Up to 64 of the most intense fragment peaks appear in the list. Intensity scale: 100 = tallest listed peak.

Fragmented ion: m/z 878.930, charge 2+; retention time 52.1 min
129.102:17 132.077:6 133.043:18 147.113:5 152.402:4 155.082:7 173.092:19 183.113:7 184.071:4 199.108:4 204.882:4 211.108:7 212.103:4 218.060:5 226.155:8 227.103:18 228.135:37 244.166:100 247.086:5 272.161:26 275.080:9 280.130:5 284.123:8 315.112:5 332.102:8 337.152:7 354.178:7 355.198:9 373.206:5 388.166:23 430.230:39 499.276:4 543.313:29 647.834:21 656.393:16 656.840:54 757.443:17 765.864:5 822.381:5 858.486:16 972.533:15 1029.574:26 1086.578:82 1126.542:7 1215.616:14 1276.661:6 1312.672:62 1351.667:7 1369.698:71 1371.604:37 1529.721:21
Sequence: INC(+57.02)GPEGGNTTLLGEPK (99%)
PTMs: carbamidomethylation on C3
Calculated monoisotopic mass: 1755.8461 Da
Intensity explained: 81%
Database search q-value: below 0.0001
From protein: NADH dehydrogenase [ubiquinone] flavoprotein 2, mitochondrial (LOC101244117, A0A3Q7I5P3)
Protein positions: 228-244
Neutral mass: 1755.845 Da
Residues the ladder does not order: none
Peak labels:
  244.17 y2
  1086.58 y11
  1369.70 y14
  1312.67 y13
  656.84 y13(2+)
  430.23 y4
  228.14 b2
  543.31 y5
  388.17 b3
  1529.72 y15
  647.83 y13-18(2+)
  133.04 imm C(cam)
  227.10 int(PE)
  757.44 y7
  129.10 y1-18
  656.39 y6
  858.49 y8
  972.53 y9
  1215.62 y12
  355.20 y3-18
  275.08 int(NC(+57.02))
  284.12 int(GPE)
  226.16 y2-18
  332.10 int(NC(+57.02)G)
  211.11 b2-17
  155.08 int(GP)
  1351.67 y14-18
  315.11 int(C(+57.02)GP)
  218.06 int(C(+57.02)G)
  147.11 y1
  822.38 y16(2+)
  247.09 int(NC(+57.02)-28)
  373.21 y3
  199.11 int(PE-28)

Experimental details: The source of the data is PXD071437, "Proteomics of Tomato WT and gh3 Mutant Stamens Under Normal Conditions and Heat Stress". The sample was sourced from Solanum lycopersicum. Protease used: trypsin. Acquisition was done on Q Exactive.